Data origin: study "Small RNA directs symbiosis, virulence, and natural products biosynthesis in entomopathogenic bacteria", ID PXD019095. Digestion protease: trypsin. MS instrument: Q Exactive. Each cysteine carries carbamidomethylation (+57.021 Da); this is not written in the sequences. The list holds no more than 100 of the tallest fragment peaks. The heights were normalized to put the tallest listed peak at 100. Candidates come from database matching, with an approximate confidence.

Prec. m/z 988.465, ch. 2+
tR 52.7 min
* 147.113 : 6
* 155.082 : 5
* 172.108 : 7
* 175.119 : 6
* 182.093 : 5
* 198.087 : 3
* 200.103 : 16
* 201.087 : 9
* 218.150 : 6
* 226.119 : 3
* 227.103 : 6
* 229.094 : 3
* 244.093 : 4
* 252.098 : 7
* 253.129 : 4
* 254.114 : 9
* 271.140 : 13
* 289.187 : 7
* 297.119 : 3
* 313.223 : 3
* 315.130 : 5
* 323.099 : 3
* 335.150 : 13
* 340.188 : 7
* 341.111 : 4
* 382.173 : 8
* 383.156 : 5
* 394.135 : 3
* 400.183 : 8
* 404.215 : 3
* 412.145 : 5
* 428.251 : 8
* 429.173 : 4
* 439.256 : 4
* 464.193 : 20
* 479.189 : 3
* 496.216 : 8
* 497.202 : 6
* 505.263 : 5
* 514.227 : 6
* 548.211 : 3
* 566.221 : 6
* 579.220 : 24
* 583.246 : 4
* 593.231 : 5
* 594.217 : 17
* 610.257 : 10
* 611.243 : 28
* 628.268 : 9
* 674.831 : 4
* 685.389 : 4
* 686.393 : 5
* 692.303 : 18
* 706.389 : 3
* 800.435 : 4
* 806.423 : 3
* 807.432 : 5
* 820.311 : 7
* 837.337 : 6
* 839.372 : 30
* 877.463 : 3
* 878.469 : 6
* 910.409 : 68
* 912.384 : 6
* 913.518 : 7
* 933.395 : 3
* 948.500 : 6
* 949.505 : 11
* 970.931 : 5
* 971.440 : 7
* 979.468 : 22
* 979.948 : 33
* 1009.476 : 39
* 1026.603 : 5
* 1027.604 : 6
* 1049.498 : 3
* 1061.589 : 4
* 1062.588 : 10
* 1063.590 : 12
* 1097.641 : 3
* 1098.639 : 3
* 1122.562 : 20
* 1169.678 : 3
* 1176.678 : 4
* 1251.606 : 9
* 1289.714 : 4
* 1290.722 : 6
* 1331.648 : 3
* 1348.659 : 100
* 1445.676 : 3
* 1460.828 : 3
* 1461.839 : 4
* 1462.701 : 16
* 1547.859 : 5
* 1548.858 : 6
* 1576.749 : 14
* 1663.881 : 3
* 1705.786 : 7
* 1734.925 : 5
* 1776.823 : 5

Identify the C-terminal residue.
Arginine, symbol R.

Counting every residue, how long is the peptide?
A total of 17 residues.

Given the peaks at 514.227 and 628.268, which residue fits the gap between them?
The step is 114.041; asparagine (N) has residue mass 114.043 and matches it.

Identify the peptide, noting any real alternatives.
* QAAENNPELVAFIDECR - 99%

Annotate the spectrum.
172.11 = a2, 175.12 = y1, 182.09 = b2-H2O, 200.10 = b2, 201.09 = internal-AE, 227.10 = internal-PE, 229.09 = internal-NN, 244.09 = internal-EN, 253.13 = b3-H2O, 254.11 = b3-NH3, 271.14 = b3, 297.12 = internal-AEN-H2O, 315.13 = internal-AEN, 335.15 = y2, 340.19 = internal-PEL, 382.17 = b4-H2O, 383.16 = b4-NH3, 400.18 = b4, 429.17 = internal-AENN, 439.26 = internal-PELV, 464.19 = y3, 496.22 = b5-H2O, 497.20 = b5-NH3, 514.23 = b5, 579.22 = y4, 610.26 = b6-H2O, 611.24 = b6-NH3, 628.27 = b6, 674.83 = y11^2+, 692.30 = y5, 837.34 = b8-NH3, 839.37 = y6, 910.41 = y7, 979.95 = precursor-NH3^2+, 1009.48 = y8, 1049.50 = b10-NH3, 1122.56 = y9, 1251.61 = y10, 1348.66 = y11, 1445.68 = y12-NH3, 1462.70 = y12, 1576.75 = y13, 1705.79 = y14, 1776.82 = y15
Probable co-eluting peptide: KLADSGLNIIAATSLTDAAK, charge 2, m/z 987.05; its peaks: 147.11 = y1, 218.15 = y2, 289.19 = y3, 313.22 = b3, 404.22 = y4, 428.25 = b4, 505.26 = y5, 685.39 = b7, 806.42 = y8, 877.46 = y9, 948.50 = y10, 1061.59 = y11